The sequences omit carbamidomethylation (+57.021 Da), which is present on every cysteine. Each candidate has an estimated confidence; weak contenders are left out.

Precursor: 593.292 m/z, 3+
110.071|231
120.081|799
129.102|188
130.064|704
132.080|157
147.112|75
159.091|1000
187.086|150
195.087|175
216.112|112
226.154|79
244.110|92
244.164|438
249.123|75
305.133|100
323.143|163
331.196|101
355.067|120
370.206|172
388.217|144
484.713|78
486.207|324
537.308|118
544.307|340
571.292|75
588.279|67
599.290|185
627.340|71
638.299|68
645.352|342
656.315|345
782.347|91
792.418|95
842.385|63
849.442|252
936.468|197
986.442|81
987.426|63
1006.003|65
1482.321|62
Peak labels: 110.071 -> imm H | 120.081 -> imm F | 129.102 -> y1-H2O | 147.112 -> y1 | 159.091 -> imm W | 195.087 -> b2 | 226.154 -> y2-H2O | 244.164 -> y2 | 249.123 -> internal FT | 305.133 -> b3-H2O | 323.143 -> b3 | 331.196 -> y3 | 370.206 -> y4-H2O | 388.217 -> y4 | 486.207 -> b4 | 544.307 -> y6 | 571.292 -> a5 | 599.290 -> b5 | 627.340 -> y7-H2O | 638.299 -> b6-H2O | 645.352 -> y7 | 656.315 -> b6 | 792.418 -> y8 | 842.385 -> b7 | 849.442 -> y9 | 936.468 -> y10 | 986.442 -> b9
Possible sequences:
1) HGQYIGWSGFTGVGSPK, secure
Elemental formula: C82H116N22O23; Share of listed intensity explained: 77%; Observed mass: 1776.854 Da; Order not shown by the fragments: H1-G2, G12-V13

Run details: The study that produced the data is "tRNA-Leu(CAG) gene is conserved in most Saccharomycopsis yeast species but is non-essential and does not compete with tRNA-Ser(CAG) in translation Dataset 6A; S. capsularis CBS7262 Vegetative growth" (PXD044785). Source species: Saccharomycopsis capsularis. Sample details: strain: CBS7262; material: cells; time: vegetative growth, 3 days; medium: YPD agar. Proteolytic enzyme: trypsin. The instrument in this experiment was Q Exactive; ions were fragmented by HCD.